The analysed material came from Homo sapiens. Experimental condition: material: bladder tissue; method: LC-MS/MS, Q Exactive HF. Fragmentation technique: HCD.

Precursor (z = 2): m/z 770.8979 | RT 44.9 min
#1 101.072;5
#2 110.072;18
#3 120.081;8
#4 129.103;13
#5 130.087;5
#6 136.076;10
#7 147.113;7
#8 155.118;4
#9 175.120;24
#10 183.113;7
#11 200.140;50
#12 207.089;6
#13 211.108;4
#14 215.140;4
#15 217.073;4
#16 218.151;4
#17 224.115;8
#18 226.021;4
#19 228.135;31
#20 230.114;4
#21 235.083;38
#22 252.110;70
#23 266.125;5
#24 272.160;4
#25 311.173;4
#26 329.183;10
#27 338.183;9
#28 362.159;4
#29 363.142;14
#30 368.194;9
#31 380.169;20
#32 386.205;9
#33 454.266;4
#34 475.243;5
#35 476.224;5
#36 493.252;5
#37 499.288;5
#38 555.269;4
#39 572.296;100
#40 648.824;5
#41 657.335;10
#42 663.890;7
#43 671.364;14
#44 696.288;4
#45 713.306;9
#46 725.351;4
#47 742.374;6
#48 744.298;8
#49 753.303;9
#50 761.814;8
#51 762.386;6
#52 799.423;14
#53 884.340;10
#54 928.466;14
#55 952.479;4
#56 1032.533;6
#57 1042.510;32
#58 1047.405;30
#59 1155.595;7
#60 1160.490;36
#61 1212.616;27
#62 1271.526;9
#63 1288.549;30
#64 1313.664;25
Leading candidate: NLTGLNEQVPHYR - 99%
Calculated monoisotopic mass: 1539.7794 Da
Mass error: +1.2 ppm
Intensity explained: 54%
Backbone bonds with an ion: 11 of 12
Protein: Casein kinase II subunit beta (CSNK2B, P67870)
Order not fixed by the main ion series: N1-L2
Explained peaks:
- immonium Q, 101.072
- immonium H, 110.072
- immonium Y, 136.076
- y1+, 175.120
- a2+, 200.140
- b2-NH3+, 211.108
- internal-LT, 215.140
- b2+, 228.135
- internal-LTG, 272.160
- b3-H2O+, 311.173
- b3+, 329.183
- y2+, 338.183
- b4-H2O+, 368.194
- b4+, 386.205
- y3+, 475.243
- b5+, 499.288
- y4-NH3+, 555.269
- y4+, 572.296
- y11-NH3++, 648.824
- y11++, 657.335
- y5+, 671.364
- b7-NH3+, 725.351
- b7+, 742.374
- prec-NH3++, 762.386
- y6+, 799.423
- y7+, 928.466
- b9-NH3+, 952.479
- y8+, 1042.510
- y9+, 1155.595
- y10+, 1212.616
- y11+, 1313.664